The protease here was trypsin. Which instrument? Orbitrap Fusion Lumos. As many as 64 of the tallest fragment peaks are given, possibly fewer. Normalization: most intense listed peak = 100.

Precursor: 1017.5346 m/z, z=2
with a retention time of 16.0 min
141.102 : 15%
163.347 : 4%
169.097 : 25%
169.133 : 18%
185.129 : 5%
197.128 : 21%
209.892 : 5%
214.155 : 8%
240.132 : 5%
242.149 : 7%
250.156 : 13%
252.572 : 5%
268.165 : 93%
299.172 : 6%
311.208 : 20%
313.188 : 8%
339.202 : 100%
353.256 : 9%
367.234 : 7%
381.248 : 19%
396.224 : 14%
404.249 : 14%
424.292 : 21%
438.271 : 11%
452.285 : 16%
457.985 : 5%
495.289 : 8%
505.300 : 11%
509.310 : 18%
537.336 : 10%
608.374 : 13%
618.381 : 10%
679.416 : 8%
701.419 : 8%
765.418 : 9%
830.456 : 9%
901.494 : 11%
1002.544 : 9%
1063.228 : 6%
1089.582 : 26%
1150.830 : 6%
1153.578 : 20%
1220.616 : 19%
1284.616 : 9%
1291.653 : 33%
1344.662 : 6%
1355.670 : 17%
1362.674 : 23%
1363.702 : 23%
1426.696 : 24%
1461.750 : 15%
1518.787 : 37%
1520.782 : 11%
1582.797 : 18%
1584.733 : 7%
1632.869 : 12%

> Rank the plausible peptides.
1) APVAIGVAAMSTAEM[+15.9949]LTSGLK, almost certain, 99%

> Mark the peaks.
404.25: y4
505.30: y5
618.38: y6
765.42: y7
1153.58: y11
1284.62: y12
1355.67: y13
1426.70: y14
1582.80: y16
169.10: b2
268.17: b3
339.20: b4
452.29: b5
509.31: b6
608.37: b7
679.42: b8
701.42: y7-CH4SO
830.46: y8-CH4SO
901.49: y9-CH4SO
1002.54: y10-CH4SO
1089.58: y11-CH4SO
1220.62: y12-CH4SO
1291.65: y13-CH4SO
1518.79: y16-CH4SO
250.16: b3-H2O
141.10: a2
311.21: a4
424.29: a5
169.13: internal-PV-CO
185.13: internal-AI
197.13: internal-PV
242.15: internal-AIG
299.17: internal-GVAA
381.25: internal-PVAI
438.27: internal-PVAIG
537.34: internal-PVAIGV